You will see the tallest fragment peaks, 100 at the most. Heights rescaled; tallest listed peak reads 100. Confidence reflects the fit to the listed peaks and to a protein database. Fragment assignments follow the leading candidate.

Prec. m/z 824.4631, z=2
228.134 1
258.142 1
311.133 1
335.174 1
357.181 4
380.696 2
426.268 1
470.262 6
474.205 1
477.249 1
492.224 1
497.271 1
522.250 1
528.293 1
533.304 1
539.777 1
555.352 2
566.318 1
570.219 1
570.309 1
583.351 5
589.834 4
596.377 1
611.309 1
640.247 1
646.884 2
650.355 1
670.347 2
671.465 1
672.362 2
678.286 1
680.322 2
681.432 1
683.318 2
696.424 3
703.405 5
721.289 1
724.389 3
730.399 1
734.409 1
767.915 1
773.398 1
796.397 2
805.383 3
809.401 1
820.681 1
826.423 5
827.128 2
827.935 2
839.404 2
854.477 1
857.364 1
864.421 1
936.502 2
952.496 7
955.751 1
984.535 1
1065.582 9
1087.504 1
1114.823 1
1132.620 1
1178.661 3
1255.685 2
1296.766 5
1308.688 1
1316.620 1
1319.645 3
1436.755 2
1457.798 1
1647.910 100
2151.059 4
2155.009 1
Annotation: 357.181 b3+; 470.262 b4+; 533.304 y8++; 555.352 a5+; 566.318 b5-NH3+; 583.351 b5+; 589.834 y9++; 611.309 y4+; 696.424 b6+; 703.405 y11++; 724.389 y5+; 767.915 y12++; 839.404 y6+; 952.496 y7+; 1065.582 y8+; 1178.661 y9+
Candidate: LENLLLLDLQH[Carbamidomethyl]NR
P(correct): 0.70
Not ruled out: another sequence or form 0.30
Neutral mass: 1646.912 Da

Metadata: This one is from Homo sapiens. Protein cleavage by trypsin. The instrument in this experiment was maXis.